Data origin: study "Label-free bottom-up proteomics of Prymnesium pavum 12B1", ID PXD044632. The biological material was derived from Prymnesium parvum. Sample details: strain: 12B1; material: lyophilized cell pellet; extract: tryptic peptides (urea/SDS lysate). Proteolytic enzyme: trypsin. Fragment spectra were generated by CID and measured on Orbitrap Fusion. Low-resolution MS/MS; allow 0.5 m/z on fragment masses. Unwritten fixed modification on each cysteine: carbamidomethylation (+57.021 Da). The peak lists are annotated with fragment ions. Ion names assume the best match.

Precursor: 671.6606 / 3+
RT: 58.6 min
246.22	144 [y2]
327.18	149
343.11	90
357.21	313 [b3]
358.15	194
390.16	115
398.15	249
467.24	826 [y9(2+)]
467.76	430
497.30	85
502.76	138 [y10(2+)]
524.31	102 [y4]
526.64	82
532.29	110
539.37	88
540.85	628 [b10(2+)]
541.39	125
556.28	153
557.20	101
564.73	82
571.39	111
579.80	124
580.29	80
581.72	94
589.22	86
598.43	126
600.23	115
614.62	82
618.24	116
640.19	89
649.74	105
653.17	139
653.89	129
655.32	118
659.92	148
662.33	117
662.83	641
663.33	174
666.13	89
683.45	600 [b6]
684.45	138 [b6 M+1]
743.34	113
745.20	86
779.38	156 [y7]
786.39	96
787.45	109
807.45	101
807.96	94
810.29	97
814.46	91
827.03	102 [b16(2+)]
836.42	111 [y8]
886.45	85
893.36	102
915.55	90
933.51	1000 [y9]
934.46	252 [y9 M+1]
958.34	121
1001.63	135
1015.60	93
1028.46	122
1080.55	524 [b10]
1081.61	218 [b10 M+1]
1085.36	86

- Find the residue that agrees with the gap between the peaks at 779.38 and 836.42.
  The interval measures 57.04 and matches glycine (G), residue mass 57.02.

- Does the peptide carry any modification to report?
  No, none to report.

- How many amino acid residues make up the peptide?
  Peptide length = 19 residues.

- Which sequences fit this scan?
  RAELNVPNDAPGPGTYDAR
Match confidence: 99%

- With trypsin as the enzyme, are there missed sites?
  Yes; the enzyme missed 1, after R1.

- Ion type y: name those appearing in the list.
  y2, y4, y7, y8, y9 and y10.

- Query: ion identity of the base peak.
  m/z 933.51 corresponds to y9, i.e. the last 9 residues (PGPGTYDAR), charge 1+.